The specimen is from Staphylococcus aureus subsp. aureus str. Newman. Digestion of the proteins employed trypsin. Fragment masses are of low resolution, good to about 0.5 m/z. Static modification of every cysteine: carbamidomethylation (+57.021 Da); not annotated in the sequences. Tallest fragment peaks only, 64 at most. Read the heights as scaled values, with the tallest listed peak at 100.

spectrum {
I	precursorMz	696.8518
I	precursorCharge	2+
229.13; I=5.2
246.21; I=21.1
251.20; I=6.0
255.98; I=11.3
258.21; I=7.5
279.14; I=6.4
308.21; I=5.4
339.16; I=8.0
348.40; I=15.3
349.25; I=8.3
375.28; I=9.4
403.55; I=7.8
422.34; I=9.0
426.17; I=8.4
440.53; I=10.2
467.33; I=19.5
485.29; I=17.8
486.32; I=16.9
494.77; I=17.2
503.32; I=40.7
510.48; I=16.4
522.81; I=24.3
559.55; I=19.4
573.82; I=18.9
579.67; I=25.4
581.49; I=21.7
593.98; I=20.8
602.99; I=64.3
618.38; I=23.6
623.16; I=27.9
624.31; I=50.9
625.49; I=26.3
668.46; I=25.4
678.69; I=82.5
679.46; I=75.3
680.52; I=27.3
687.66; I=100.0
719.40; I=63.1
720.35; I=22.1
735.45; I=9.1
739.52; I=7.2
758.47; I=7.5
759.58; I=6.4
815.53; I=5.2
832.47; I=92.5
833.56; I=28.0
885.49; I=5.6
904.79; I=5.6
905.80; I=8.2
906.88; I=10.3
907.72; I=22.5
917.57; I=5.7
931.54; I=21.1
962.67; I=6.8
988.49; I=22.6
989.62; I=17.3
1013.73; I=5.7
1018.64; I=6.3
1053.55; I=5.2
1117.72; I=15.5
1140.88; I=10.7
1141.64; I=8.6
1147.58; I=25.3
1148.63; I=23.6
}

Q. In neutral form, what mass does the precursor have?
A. A neutral mass of 1391.689 Da follows from (m/z − 1.00728) × 2.

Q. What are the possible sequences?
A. STSEGVITDKEAR
Conf.: 99%

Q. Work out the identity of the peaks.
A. 229.13 (y2-NH3), 246.21 (y2), 258.21 (b3-H2O), 375.28 (y3), 485.29 (y4-H2O), 494.77 (y9++), 503.32 (y4), 559.55 (y10++), 602.99 (y11++), 618.38 (y5), 687.66 (prec-H2O++), 719.40 (y6), 720.35 (y6 isotope), 815.53 (y7-NH3), 832.47 (y7), 833.56 (y7 isotope), 931.54 (y8), 988.49 (y9), 989.62 (y9 isotope), 1018.64 (b10), 1117.72 (y10), 1147.58 (b11)

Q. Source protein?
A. Small ribosomal subunit protein uS8 (rpsH, A6QJ78), residues 107 to 119.

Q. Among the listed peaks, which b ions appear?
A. b10 and b11.

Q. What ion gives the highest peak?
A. That's prec-H2O++ at m/z 687.66, in other words the whole peptide after loss of water.

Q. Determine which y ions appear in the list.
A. y2, y3, y4, y5, y6, y7, y8, y9, y10 and y11.